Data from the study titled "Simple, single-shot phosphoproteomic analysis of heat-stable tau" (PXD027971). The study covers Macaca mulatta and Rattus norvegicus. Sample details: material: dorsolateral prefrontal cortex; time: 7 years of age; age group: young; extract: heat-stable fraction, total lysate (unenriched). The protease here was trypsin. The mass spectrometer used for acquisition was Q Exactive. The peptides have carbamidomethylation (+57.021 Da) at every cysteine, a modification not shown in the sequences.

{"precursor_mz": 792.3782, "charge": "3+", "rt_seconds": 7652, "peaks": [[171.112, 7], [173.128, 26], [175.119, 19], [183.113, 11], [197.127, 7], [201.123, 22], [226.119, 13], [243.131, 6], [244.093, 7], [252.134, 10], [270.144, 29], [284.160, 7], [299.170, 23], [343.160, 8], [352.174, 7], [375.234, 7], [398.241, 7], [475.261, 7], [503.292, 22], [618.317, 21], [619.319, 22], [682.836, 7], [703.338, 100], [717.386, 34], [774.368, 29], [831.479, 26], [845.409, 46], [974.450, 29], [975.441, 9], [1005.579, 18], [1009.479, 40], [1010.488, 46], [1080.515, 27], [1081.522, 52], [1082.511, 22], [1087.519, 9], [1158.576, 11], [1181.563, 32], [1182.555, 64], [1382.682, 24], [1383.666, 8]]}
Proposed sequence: GLQVQEGTMSWALEAAPQTSDR (confidence 0.90)
Formula: C100H159N29O36S | Theoretical neutral mass: 2374.1223 Da | Precursor error: -4.0 ppm | Share of listed intensity explained: 33% | Bonds covered: 10 of 21 | Source protein: NAC alpha domain containing (NACAD, A0A1D5RG26) | Position in protein: 432-453 | Precursor neutral mass: 2374.113 Da | Order not fixed by the main ion series: G1-L2, Q5-W11, P17-D21
What each peak is: b2 (171.112) | y1 (175.119) | b3 (299.170) | y6-H2O 2+ (343.160) | y6 2+ (352.174) | b4 (398.241) | y6 (703.338) | y7 (774.368) | y8 (845.409) | y9 (974.450) | y10 (1087.519) | y11 (1158.576) | b13-H2O (1383.666)